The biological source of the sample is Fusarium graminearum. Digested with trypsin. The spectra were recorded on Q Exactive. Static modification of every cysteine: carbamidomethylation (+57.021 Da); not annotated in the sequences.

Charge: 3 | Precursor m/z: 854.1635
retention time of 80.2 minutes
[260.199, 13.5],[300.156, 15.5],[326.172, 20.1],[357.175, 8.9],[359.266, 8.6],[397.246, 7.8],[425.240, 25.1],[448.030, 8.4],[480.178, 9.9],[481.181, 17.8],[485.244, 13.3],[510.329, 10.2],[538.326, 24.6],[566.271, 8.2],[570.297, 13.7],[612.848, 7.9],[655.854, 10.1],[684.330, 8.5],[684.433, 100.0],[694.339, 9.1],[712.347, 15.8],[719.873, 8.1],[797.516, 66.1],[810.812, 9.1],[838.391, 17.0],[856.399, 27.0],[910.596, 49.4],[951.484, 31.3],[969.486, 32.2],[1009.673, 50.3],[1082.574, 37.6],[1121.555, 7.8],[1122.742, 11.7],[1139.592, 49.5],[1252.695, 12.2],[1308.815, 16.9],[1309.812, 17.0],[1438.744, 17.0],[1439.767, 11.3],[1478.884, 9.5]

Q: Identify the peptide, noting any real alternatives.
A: AIMHSTAGSLIGIGEIVLLPLDVLK (prob. 99%)

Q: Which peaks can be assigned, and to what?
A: 260.199 y2, 300.156 int IGE, 326.172 int PLD, 357.175 int GIGE, 359.266 y3, 425.240 int PLDV, 485.244 b10++, 538.326 int PLDVL, 570.297 b12++, 684.433 y6, 694.339 b7-H2O, 712.347 b7, 719.873 b15++, 797.516 y7, 838.391 b9-H2O, 856.399 b9, 910.596 y8, 951.484 b10-H2O, 969.486 b10, 1009.673 y9, 1082.574 b11, 1122.742 y10, 1139.592 b12, 1252.695 b13, 1308.815 y12, 1309.812 y12 M+1, 1438.744 b15

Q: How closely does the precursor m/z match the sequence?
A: Theory gives m/z 854.1643; the error is then -0.9 ppm.

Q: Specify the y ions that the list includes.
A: y2, y3, y6, y7, y8, y9, y10 and y12.

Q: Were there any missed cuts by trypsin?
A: No missed cleavages.